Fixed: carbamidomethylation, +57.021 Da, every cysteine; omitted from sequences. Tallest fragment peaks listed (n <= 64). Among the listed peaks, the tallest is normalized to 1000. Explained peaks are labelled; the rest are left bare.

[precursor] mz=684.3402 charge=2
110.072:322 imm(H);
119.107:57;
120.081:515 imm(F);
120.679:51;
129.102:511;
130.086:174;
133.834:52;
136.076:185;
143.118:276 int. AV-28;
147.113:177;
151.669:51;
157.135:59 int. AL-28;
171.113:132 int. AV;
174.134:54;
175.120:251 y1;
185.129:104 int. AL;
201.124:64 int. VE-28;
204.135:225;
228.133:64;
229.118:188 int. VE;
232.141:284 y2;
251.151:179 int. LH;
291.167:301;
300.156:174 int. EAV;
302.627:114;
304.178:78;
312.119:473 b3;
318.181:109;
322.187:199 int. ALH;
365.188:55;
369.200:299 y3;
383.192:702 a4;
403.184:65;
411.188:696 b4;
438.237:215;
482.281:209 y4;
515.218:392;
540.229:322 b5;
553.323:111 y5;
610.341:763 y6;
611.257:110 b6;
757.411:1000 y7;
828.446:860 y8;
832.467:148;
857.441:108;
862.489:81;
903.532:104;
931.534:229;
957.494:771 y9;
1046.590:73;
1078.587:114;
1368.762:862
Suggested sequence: (pyro)-QEAVEAFGALHGR (confidence 99%)
PTMs: cyclisation to pyroglutamate on the N-terminus; Calculated monoisotopic mass: 1366.6630 Da; Share of listed intensity explained: 66%; Backbone bonds with an ion: 10 of 12; Source protein: RRM domain-containing protein (LOC100836949, I1HJ19); Residues whose order the peaks leave open: Q1-A3

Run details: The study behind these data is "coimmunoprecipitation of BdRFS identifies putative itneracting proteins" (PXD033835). The sample analysed here came from Brachypodium distachyon. Sample details: material: leaf; health: healthy; extract: co-immunoprecipitation eluate, in-gel trypsin digest. Proteolysis was carried out with trypsin. Instrument | Q Exactive HF. Processing: isotope clusters collapsed and converted to charge 1; other peaks left as measured.